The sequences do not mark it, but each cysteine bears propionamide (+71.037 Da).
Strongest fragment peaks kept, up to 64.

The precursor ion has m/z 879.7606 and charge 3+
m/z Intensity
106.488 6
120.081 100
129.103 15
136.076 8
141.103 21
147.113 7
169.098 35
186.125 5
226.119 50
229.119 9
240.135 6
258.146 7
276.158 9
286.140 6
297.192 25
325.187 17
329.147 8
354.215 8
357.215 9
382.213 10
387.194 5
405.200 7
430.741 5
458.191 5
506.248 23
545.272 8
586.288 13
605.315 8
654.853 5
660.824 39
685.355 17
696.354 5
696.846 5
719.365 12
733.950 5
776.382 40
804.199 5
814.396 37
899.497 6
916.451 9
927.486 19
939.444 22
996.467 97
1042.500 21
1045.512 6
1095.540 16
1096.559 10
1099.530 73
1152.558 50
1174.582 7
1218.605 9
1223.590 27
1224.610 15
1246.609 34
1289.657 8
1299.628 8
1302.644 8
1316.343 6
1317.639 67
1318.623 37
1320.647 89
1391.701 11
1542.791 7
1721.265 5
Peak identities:
- immonium F, 120.081
- y1-18, 129.103
- immonium Y, 136.076
- int. AP-28, 141.103
- y1, 147.113
- int. AP, 169.098
- int. PAG, 226.119
- int. EV, 229.119
- b2-18, 240.135
- b2, 258.146
- y2, 276.158
- int. LDG, 286.140
- int. PAGV, 325.187
- int. VND, 329.147
- b3, 357.215
- int. PAGVG, 382.213
- y3-18, 387.194
- y3, 405.200
- int. EVND, 458.191
- y4, 506.248
- int. PAGVGY, 545.272
- b5, 586.288
- y5, 605.315
- y13(2+), 660.824
- b6, 685.355
- y14(2+), 696.354
- y6, 719.365
- y7, 776.382
- b7, 814.396
- b8, 927.486
- y8, 939.444
- y9, 996.467
- b9, 1042.500
- y10, 1095.540
- b10, 1099.530
- y11, 1152.558
- a11, 1218.605
- y12, 1223.590
- b11, 1246.609
- b12-18, 1299.628
- y13-18, 1302.644
- b12, 1317.639
- y13, 1320.647
- y14, 1391.701
Best hit: KEVNDVELDGFAPAGVGYGNVTEEK (confidence 99%)
Modifications: none; Calculated mass: 2636.2606 Da; Error: -0.2 ppm; Bond coverage: 22 of 24; Residues the ladder does not order: K1-E2, N4-D5

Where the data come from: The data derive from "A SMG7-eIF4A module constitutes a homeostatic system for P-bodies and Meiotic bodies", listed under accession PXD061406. The sample was sourced from Arabidopsis thaliana. Enzymatic digestion was performed using trypsin. Instrument used: LTQ Orbitrap Elite. Fragmentation used: HCD.